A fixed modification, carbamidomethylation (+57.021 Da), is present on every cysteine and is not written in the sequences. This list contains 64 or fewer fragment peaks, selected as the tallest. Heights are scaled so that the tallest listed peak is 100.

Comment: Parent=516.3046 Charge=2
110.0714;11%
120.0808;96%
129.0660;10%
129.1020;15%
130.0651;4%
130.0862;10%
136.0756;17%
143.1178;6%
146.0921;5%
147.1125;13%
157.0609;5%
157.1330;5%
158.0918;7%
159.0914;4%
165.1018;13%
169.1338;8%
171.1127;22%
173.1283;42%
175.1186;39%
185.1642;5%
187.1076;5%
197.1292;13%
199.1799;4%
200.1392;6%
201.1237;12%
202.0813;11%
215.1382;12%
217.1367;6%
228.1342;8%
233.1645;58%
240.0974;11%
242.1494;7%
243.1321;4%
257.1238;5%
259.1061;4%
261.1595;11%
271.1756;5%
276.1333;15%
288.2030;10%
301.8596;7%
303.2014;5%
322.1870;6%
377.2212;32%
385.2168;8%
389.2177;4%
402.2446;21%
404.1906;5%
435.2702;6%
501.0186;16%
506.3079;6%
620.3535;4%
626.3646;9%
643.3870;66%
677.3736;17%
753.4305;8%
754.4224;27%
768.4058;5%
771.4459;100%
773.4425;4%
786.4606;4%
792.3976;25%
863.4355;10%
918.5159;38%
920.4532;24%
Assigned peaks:
- 771.4459: y6+
- 120.0808: immonium F
- 643.3870: y5+
- 233.1645: a2+
- 175.1186: y1+
- 918.5159: y7+
- 754.4224: y6-NH3+
- 402.2446: y3+
- 276.1333: FQ internal
- 261.1595: b2+
- 288.2030: y2+
- 626.3646: y5-NH3+
- 228.1342: LN internal
- 385.2168: y3-NH3+
- 158.0918: y1-NH3+
- 242.1494: QL internal
- 200.1392: LN-CO internal
- 257.1238: QQ internal
- 271.1756: y2-NH3+
- 404.1906: FQQ internal
- 389.2177: b3+
Best candidate: IFQQLNIR [secure]
Formula: C47H78N14O12 | Monoisotopic mass: 1030.5924 Da | Precursor mass error: +2.2 ppm | Explained intensity: 54% | Cleavages seen: 6 of 7 | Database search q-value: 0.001 | Precursor neutral mass: 1030.595 Da

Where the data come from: Proteolytic enzyme: trypsin. Acquired on Q Exactive with HCD.